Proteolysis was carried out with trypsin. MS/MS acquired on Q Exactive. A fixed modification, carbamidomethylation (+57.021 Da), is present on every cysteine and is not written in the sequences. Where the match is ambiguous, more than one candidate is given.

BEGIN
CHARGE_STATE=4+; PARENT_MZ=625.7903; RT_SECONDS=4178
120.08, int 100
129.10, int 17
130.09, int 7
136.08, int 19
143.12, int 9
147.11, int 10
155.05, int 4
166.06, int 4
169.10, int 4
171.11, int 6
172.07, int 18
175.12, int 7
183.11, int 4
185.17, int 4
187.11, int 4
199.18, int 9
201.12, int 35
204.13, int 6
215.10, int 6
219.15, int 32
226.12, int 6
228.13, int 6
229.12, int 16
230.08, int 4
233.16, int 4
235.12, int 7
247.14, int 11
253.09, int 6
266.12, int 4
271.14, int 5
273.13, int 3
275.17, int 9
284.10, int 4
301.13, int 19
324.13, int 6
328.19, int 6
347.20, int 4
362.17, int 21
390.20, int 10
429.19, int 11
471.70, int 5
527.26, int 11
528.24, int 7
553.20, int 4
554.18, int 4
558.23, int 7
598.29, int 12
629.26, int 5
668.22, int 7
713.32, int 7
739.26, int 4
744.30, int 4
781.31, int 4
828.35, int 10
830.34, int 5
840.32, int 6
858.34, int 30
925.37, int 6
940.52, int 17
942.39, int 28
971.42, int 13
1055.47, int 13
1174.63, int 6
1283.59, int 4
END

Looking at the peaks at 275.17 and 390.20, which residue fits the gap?
Spacing 115.03 -> aspartate (D), residue mass 115.03.

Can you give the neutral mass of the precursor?
M = (m/z − 1.00728) × 4 = 2499.132 Da.

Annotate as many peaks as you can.
147.11,y1 +K
204.13,y2 +G
275.17,y3 +A
390.20,y4 +D
527.26,y5 +H
598.29,y6 +A
713.32,y7 +D
828.35,y8 +D
942.39,y9 +N
471.70,y9^2
1055.47,y10 +I
528.24,y10^2
1283.59,y12 +DI
301.13,b2 +YH
429.19,b3 +Q
558.23,b4 +E
629.26,b5 +A
744.30,b6 +N[+0.9840]
858.34,b8 +GG
971.42,b9 +I
129.10,y1-H2O
130.09,y1-NH3
187.11,y2-NH3
925.37,y9-NH3
840.32,b8-H2O
273.13,a2
830.34,a8
143.12,int. GI-CO
171.11,int. GI
201.12,int. DI-CO
215.10,int. VD
219.15,int. FV-CO
228.13,int. IN
229.12,int. DI
230.08,int. ND
247.14,int. FV
253.09,int. HD
266.12,int. HQ
324.13,int. DAH
328.19,int. VDI
362.17,int. FVD
120.08,immonium F
136.08,immonium Y

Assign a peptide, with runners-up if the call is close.
YHQEAN[+0.9840]GGIFVDIINDDAHDAGK
ID confidence: very high

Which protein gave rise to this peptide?
Tyrosine phenol-lyase (tpl, Q73NN4), residues 131 to 153.

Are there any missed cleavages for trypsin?
None were missed.